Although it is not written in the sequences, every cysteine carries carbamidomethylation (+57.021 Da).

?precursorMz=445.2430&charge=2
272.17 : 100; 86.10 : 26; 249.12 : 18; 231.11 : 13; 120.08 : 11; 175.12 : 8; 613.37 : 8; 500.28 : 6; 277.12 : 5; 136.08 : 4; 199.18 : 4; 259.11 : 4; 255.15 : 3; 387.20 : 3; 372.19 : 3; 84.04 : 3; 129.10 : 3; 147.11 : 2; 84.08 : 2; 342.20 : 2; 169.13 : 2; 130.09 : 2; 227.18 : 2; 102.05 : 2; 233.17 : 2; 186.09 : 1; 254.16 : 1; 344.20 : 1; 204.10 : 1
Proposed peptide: EFLLDPR
Probability: 99%
Other possibilities: -
Modified residues: none
Precursor mass error: +1.0 ppm
Intensity explained: 86%
Protein: non-specific serine/threonine protein kinase (KIW84_022900, A0A9D5B780)
Residues: 328-334
Taxon: Pisum sativum
Observed mass: 888.471 Da
Interpreted peaks:
m/z 272.17: y2
m/z 86.10: imm L/I
m/z 249.12: a2
m/z 120.08: imm F
m/z 175.12: y1
m/z 613.37: y5
m/z 500.28: y4
m/z 277.12: b2
m/z 199.18: internal LL-CO
m/z 259.11: b2-H2O
m/z 255.15: y2-NH3
m/z 387.20: y3
m/z 372.19: b3-H2O
m/z 84.04: imm E-H2O
m/z 342.20: internal LLD
m/z 227.18: internal LL
m/z 102.05: a1
m/z 254.16: y2-H2O

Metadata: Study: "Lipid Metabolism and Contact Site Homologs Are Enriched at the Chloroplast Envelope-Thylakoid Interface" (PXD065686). Species sampled: Lathyrus oleraceus. Recorded for this sample: material: chloroplast membrane fraction; extract: sucrose gradient membrane fraction, in-gel tryptic digest. Digested with trypsin. Recorded on Orbitrap Eclipse.